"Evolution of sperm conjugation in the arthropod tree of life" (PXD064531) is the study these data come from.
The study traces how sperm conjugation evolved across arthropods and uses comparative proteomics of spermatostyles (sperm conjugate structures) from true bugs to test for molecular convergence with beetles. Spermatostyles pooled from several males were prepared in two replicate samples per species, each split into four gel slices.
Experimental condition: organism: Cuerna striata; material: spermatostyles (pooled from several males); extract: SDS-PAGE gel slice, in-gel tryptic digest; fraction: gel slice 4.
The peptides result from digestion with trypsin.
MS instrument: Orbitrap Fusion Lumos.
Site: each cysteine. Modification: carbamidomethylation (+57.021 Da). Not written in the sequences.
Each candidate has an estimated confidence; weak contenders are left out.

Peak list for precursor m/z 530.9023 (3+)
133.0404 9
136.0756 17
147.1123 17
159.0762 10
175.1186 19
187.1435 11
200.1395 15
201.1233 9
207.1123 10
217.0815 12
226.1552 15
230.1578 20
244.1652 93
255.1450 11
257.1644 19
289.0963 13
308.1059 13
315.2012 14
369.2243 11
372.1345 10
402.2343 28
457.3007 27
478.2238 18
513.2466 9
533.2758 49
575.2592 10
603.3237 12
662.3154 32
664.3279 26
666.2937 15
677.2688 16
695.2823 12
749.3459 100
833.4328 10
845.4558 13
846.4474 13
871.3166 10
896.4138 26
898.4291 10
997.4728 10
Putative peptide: ASFCQTFSEMSAPK (very high, 99%)
Modifications: only the fixed ones | Theoretical neutral mass: 1589.6854 Da | Mass error: -0.2 ppm | Explained intensity: 58% | From protein: Cytochrome c oxidase subunit 4 (g.12191, A0A1B6GJI5) | Residues the ladder does not order: A1-S2, F3-Q5
Ion assignments:
m/z 147.1123: y1
m/z 159.0762: b2
m/z 217.0815: int SE
m/z 226.1552: y2-H2O
m/z 244.1652: y2
m/z 289.0963: int CQ
m/z 308.1059: int FC
m/z 315.2012: y3
m/z 402.2343: y4
m/z 533.2758: y5
m/z 662.3154: y6
m/z 677.2688: b6-H2O
m/z 695.2823: b6
m/z 749.3459: y7
m/z 896.4138: y8
m/z 997.4728: y9